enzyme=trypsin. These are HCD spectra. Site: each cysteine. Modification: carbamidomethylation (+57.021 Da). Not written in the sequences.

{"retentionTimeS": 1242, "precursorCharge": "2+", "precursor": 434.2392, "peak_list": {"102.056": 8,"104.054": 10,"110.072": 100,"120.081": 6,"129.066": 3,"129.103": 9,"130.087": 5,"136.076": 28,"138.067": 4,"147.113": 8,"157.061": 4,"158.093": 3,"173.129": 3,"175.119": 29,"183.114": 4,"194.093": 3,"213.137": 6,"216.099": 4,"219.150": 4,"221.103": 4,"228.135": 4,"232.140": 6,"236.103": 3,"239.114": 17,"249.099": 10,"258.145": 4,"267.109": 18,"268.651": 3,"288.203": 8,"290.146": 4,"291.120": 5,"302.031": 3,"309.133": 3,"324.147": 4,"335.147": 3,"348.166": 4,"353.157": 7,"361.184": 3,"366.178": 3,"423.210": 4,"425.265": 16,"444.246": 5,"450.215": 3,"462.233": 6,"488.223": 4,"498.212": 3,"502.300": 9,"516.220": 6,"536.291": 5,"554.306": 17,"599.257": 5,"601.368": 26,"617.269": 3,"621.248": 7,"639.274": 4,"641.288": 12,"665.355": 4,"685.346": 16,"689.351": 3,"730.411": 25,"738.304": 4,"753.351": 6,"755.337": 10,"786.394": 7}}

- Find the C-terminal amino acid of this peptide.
  Arginine, R.

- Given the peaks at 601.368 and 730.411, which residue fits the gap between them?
  The gap equals 129.043 and corresponds to glutamate (E), which has a residue mass of 129.043.

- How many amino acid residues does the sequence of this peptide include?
  The peptide has 7 residues.

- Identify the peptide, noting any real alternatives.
  HEVVLDR
Confidence in the match: 0.99

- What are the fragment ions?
  175.119 = y1 +R; 290.146 = y2 +D; 502.300 = y4 +VL; 601.368 = y5 +V; 730.411 = y6 +E; 267.109 = b2 +HE; 366.178 = b3 +V; 158.093 = y1-NH3; 249.099 = b2-H2O; 348.166 = b3-H2O; 239.114 = a2; 102.056 = immonium E; 110.072 = immonium H
Probably mixed in: HTNYTMEHIR (3+, m/z 434.54): 288.203 = y2; 353.157 = b3; 425.265 = y3; 516.220 = b4; 554.306 = y4; 617.269 = b5; 685.346 = y5; 786.394 = y6